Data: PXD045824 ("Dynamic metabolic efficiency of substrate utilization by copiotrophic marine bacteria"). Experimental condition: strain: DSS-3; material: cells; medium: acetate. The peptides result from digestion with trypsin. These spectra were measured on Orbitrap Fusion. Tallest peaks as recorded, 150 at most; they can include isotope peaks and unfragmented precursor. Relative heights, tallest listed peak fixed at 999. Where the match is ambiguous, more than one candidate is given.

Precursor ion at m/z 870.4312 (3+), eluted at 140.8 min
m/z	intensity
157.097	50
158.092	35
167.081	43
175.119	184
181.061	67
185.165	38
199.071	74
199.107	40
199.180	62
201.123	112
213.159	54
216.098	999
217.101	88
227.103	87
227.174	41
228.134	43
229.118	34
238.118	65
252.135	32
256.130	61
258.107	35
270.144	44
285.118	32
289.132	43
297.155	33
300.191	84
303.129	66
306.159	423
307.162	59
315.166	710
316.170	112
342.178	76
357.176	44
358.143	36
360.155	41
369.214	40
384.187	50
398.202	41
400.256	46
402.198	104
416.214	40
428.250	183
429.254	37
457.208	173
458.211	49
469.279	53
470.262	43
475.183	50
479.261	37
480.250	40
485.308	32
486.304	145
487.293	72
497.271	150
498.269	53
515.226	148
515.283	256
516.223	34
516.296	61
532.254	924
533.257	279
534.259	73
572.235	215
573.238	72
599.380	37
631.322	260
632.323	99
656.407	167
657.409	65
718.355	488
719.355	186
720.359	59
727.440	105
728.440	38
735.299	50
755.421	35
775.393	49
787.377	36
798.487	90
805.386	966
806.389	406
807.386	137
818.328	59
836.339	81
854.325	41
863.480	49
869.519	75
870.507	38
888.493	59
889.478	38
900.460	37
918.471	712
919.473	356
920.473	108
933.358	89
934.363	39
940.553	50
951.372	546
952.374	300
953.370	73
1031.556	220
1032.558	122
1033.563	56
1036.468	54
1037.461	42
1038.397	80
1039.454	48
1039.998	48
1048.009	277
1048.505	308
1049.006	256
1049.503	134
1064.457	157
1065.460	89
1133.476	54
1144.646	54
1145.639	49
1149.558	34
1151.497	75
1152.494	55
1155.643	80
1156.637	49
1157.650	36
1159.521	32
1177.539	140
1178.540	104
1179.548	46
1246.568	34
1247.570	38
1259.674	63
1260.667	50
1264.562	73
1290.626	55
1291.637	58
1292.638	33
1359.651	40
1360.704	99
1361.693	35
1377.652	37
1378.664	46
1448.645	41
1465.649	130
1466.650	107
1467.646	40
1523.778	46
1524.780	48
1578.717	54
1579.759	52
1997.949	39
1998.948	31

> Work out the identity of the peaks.
175.119,y1 +R
306.159,y2 +M
532.254,y4 +PE
631.322,y5 +V
718.355,y6 +S
805.386,y7 +S
918.471,y8 +L
1031.556,y9 +L
1144.646,y10 +L
1259.674,y11 +D
1360.704,y12 +T
1523.778,y13 +Y
1997.949,y17
1048.009,y18++ +P
216.098,b2 +SQ
315.166,b3 +V
428.250,b4 +L
515.283,b5 +S
1465.649,b13
1578.717,b14 +L
158.092,y1-NH3
289.132,y2-NH3
515.226,y4-NH3
787.377,y7-H2O
900.460,y8-H2O
199.071,b2-NH3
297.155,b3-H2O
497.271,b5-H2O
400.256,a4
185.165,int. VL-CO
199.107,int. PE-CO
199.180,int. LL-CO
201.123,int. LS
213.159,int. VL
227.103,int. PE
227.174,int. LL
228.134,int. QV
229.118,int. DL
300.191,int. VLS
342.178,int. PPF
358.143,int. PEM
360.155,int. PFD
457.208,int. PPFD
475.183,int. PFDD
572.235,int. PPFDD
735.299,int. PPFDDY
217.101,b2 isotope
307.162,y2 isotope
316.170,b3 isotope
429.254,b4 isotope
458.211,int. PPFD isotope
533.257,y4 isotope
534.259,y4 2nd isotope
573.238,int. PPFDD isotope
632.323,y5 isotope
719.355,y6 isotope
720.359,y6 2nd isotope
806.389,y7 isotope
807.386,y7 2nd isotope
919.473,y8 isotope
920.473,y8 2nd isotope
1032.558,y9 isotope
1033.563,y9 2nd isotope
1048.505,y18++ isotope
1049.006,y18++ 2nd isotope
1049.503,y18++ 3rd isotope
1145.639,y10 isotope
1260.667,y11 isotope
1466.650,b13 isotope
1467.646,b13 2nd isotope
1524.780,y13 isotope
1998.948,y17 isotope

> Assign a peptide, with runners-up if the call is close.
1. SQVLSPPFDDYTDLLLSSVPEMR, probability 99%

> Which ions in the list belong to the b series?
b2, b3, b4, b5, b13 and b14.

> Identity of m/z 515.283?
The identity of the m/z 515.283 peak is b5: the first 5 residues (SQVLS), charge 1+.

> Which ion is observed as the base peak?
It is b2 at m/z 216.098: the first 2 residues (SQ), charge 1+.

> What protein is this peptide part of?
Peptide/nickel/opine uptake family ABC transporter, ATP-binding protein (SPO2998, Q5LP52, Ruegeria pomeroyi), residues 505 to 527.